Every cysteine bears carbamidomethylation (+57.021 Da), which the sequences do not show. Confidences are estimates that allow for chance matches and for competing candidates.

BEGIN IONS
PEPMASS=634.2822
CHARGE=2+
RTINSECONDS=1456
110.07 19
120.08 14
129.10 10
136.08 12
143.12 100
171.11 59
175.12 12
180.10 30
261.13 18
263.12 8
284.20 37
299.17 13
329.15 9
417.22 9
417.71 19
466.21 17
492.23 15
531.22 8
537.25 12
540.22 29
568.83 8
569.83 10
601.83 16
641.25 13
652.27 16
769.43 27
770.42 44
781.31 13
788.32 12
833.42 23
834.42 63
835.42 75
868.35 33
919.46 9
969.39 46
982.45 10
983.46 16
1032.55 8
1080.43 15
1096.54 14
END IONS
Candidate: GLQTSEDAHFY
Probability correct: 99%
Modifications: none | Precursor error: -1.4 ppm | Intensity explained: 44% | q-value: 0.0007 | Observed mass: 1266.550 Da | Peptide ends: one end was not made by the enzyme | Stretches of unproven order: G1-L2, F10-Y11
Interpreted peaks:
329.15  y2
466.21  y3
537.25  y4
652.27  y5
781.31  y6
868.35  y7
969.39  y8
171.11  b2
299.17  b3
1080.43  y9-NH3
540.22  y9-H2O^2+
143.12  a2
110.07  imm H
120.08  imm F
136.08  imm Y

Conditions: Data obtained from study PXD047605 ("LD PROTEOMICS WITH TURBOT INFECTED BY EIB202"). Taxonomy: Scophthalmus maximus. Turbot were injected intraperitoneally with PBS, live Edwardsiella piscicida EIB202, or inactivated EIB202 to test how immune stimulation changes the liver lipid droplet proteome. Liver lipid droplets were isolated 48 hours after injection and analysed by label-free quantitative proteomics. Liver homogenised in sucrose buffer, lipid droplets purified by ultracentrifugation and washing, proteins extracted; 4D label-free LC-MS/MS on Q Exactive HF. Recorded for this sample: material: liver lipid droplets; time: 48 hours post-injection; treatment: PBS injection (control). Proteins were subjected to digestion with trypsin. Setup: Q Exactive HF, HCD.